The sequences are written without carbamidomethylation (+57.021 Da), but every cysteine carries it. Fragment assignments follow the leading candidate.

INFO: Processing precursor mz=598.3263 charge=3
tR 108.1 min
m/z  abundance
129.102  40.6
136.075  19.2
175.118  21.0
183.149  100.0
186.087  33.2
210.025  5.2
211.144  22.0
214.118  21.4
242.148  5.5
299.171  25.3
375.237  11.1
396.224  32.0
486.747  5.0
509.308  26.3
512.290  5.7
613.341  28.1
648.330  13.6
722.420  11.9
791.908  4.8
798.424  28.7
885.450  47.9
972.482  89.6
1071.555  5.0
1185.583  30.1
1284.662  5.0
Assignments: 175.118 is y1 +R | 375.237 is y3 +SL | 512.290 is y4 +H | 613.341 is y5 +T | 798.424 is y7 +GQ | 885.450 is y8 +S | 972.482 is y9 +S | 486.747 is y9^2 | 1071.555 is y10 +V | 1185.583 is y11 +N | 1284.662 is y12 +V | 791.908 is y15^2 +GQI | 211.144 is b2 +PL | 396.224 is b4 +GQ | 509.308 is b5 +I | 722.420 is b7 +VN | 183.149 is a2 | 186.087 is internal-GQ | 214.118 is internal-VN | 242.148 is internal-QI | 299.171 is internal-LGQ
Candidate peptides:
1. PLGQIVNVSSGQTHSLR (0.99)
Calculated mass: 1791.9591 Da
Explained intensity: 88%
Bond coverage: 12 of 16
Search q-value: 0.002
Protein: Oxidoreductase Rmd (rmd, Q88LX7)
Location: 221-237
Taxon: Pseudomonas putida
Observed mass: 1791.957 Da
Residues whose order the peaks leave open: P1-L2, G3-Q4, G11-Q12, S15-L16

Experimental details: Species of origin: Pseudomonas putida KT2440. Experimental condition: strain: PaW85 (KT2440 isogenic); material: whole cells; genotype: wild type; medium: M9 glucose + casamino acids; time: mid-log phase. Proteolytic enzyme: trypsin. Measurements were performed with LTQ Orbitrap XL as the instrument.